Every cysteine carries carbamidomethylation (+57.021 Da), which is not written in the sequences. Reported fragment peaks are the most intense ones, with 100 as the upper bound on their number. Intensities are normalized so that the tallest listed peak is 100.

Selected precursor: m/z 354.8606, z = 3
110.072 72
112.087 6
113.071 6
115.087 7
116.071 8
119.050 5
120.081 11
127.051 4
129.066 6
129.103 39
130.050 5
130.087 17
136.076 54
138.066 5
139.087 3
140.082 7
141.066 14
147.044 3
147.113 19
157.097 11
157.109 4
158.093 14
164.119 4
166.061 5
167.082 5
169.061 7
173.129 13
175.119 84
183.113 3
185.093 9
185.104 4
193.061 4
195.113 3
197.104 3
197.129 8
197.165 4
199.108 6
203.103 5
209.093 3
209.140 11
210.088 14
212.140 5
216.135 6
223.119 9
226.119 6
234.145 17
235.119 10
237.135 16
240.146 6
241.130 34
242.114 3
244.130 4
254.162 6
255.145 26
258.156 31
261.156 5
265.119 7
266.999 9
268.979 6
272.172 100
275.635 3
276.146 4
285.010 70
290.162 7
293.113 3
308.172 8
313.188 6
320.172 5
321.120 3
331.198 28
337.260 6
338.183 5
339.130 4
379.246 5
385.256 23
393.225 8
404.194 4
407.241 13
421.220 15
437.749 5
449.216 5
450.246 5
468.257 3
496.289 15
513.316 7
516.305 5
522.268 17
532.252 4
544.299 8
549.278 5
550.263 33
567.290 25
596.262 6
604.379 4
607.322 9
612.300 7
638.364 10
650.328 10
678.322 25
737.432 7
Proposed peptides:
1. TRYEQLPR, 90%
Modified residues: none
Elemental formula: C46H75N15O14
Share of listed intensity explained: 42%
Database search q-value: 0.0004
Species: Mus musculus
Observed mass: 1061.560 Da
Fragment ions: y1 = 175.119, y2 = 272.172, y3 = 385.256, y4 = 513.316, b2 = 258.156, b3 = 421.220, b4 = 550.263, b4^2 = 275.635, b5 = 678.322, y1-H2O = 157.109, y1-NH3 = 158.093, y2-H2O = 254.162, y2-NH3 = 255.145, y4-NH3 = 496.289, b2-H2O = 240.146, b2-NH3 = 241.130, b3-NH3 = 404.194, b4-H2O = 532.252, a3 = 393.225, a4 = 522.268, a5 = 650.328, internal RYE = 449.216, imm R-NH3 = 112.087, imm Y = 136.076

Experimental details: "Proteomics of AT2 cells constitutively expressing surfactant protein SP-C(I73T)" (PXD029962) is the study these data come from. Taxonomy: Mus musculus. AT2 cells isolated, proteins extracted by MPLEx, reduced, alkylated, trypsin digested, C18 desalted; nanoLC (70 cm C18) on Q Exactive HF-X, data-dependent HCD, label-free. Enzymatic digestion was performed using trypsin. Dissociation method: HCD.